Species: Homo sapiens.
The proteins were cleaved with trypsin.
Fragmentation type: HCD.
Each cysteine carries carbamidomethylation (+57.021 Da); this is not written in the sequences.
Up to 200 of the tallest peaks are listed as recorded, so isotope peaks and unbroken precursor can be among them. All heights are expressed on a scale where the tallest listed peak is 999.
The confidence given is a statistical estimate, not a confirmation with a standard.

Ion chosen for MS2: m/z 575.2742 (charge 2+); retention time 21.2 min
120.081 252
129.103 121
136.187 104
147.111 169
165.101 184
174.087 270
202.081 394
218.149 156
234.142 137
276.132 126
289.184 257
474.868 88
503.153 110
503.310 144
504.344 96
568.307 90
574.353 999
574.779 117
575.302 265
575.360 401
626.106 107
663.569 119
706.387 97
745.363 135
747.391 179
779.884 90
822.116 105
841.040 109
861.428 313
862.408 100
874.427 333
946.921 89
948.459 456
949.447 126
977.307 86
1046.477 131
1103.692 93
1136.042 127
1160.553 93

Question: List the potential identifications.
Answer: {"NSSNDETIAAK": 0.99}

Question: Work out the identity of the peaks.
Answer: 147.111 y1; 174.087 a2; 202.081 b2; 218.149 y2; 289.184 y3; 503.310 y5; 747.391 y7; 861.428 y8; 948.459 y9

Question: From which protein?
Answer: Small G protein signaling modulator 3 (SGSM3, Q96HU1), residues 147 to 157.

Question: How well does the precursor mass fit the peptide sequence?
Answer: A theoretical m/z of 575.2727 puts the error at +2.5 ppm.

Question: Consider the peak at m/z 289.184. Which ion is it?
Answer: It is y3 at m/z 289.184: the last 3 residues (AAK), charge 1+.